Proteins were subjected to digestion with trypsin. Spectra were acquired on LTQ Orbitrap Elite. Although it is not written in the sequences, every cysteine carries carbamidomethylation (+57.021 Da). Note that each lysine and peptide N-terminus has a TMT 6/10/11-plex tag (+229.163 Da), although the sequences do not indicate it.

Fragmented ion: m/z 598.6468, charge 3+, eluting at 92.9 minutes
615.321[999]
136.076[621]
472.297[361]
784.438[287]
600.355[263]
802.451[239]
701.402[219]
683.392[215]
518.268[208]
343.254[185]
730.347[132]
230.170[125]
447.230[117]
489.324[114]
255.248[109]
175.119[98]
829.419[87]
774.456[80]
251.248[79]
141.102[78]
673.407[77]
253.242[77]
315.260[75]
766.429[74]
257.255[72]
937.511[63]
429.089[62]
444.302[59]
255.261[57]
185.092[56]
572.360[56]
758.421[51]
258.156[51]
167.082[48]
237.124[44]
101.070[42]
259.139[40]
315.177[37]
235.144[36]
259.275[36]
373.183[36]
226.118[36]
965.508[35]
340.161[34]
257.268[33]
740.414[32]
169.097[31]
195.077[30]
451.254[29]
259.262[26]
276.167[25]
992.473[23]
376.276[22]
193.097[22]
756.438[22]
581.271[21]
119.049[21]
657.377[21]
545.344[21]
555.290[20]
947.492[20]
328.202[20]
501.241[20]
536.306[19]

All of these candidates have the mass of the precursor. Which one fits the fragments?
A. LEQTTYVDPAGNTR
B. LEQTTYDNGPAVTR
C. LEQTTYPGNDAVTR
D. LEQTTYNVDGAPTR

Option: A; peptide: LEQTTYVDPAGNTR. Match counts for b and y ions: 14 for A, 10 for B, 10 for C and 10 for D.

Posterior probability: 0.99
Annotated peaks:
615.321,y6
136.076,imm Y
472.297,b2
784.438,b5-H2O
600.355,b3
802.451,b5
701.402,b4
683.392,b4-H2O
518.268,y5
343.254,b1
730.347,y7
230.170,cleaved tag
447.230,y4
175.119,y1
829.419,y8
774.456,a5
141.102,PA-CO internal
673.407,a4
315.260,a1
444.302,a2
572.360,a3
258.156,y2-H2O
101.070,imm Q
259.139,y2-NH3
373.183,y3-NH3
226.118,PAG internal
965.508,b6
340.161,PAGN internal
169.097,PA internal
276.167,y2
992.473,y9
501.241,y5-NH3